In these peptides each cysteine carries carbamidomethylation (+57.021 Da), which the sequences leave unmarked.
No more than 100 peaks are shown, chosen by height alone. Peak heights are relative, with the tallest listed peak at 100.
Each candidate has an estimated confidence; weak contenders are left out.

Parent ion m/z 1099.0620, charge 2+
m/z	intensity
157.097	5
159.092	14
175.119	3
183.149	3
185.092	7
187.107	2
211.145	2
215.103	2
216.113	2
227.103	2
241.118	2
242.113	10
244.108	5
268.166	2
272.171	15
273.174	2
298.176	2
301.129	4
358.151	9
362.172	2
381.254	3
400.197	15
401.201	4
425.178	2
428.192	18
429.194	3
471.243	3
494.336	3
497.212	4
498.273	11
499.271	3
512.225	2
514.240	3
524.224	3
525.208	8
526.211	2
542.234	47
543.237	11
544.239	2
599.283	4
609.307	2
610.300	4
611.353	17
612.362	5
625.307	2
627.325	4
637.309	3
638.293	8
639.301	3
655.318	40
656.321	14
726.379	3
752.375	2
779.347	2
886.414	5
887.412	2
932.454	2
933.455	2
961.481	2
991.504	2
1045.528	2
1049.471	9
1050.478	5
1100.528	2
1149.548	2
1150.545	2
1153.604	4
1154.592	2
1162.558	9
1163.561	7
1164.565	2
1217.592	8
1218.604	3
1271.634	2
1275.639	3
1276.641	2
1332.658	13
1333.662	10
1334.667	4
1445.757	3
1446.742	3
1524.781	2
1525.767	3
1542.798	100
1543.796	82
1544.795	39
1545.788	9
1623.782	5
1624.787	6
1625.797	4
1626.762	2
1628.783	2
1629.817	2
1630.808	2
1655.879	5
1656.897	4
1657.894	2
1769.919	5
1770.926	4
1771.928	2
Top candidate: [Delta:H(2)C(2)]-SAGWNIPIGLLYCDLPEPR - 0.85; alternatively anything else - 0.15
Calculated mass: 2196.1038 Da; Backbone bonds with an ion: 16 of 18; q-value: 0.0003; Source protein: Serotransferrin (TF, P02787); Measured neutral mass: 2196.109 Da; Order not fixed by the main ion series: S1-A2, P16-E17
Peak assignments:
y1	175.119
y2	272.171
y4	498.273
y5	611.353
y6	726.379
y7	886.414
y8	1049.471
y9	1162.558
y10	1275.639
y11	1332.658
y12	1445.757
y13	1542.798
y14	1655.879
y15	1769.919
b2	185.092
b3	242.113
b4	428.192
b5	542.234
b6	655.318
b7	752.375
y13-H2O	1524.781
y13-NH3	1525.767
b5-H2O	524.224
b5-NH3	525.208
b6-H2O	637.309
b6-NH3	638.293
a2	157.097
a4	400.197
a5	514.240
a6	627.325
IP-CO internal	183.149
IP internal	211.145
GW-CO internal	216.113
PE internal	227.103
GW internal	244.108
PIG internal	268.166
WN internal	301.129
GWN internal	358.151
PIGLL internal	494.336
imm(W)	159.092
y2 13C	273.174
a4 13C	401.201
b4 13C	429.194
y4 13C	499.271
b5-NH3 13C	526.211
b5 13C	543.237
b5 13C2	544.239
y5 13C	612.362
b6-NH3 13C	639.301
b6 13C	656.321
y7 13C	887.412
y8 13C	1050.478
y9 13C	1163.561
y9 13C2	1164.565
y10 13C	1276.641
y11 13C	1333.662
y11 13C2	1334.667
y13 13C	1543.796
y13 13C2	1544.795
y13 13C3	1545.788
y15 13C	1770.926
y15 13C2	1771.928

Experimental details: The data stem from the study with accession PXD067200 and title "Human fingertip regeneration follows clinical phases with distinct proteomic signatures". Source species: Homo sapiens. Sample details: material: wound fluid; clinical group: fingertip amputation wound; treatment: silicone finger cap. Proteins were subjected to digestion with trypsin. Measurements were performed with Q Exactive HF as the instrument.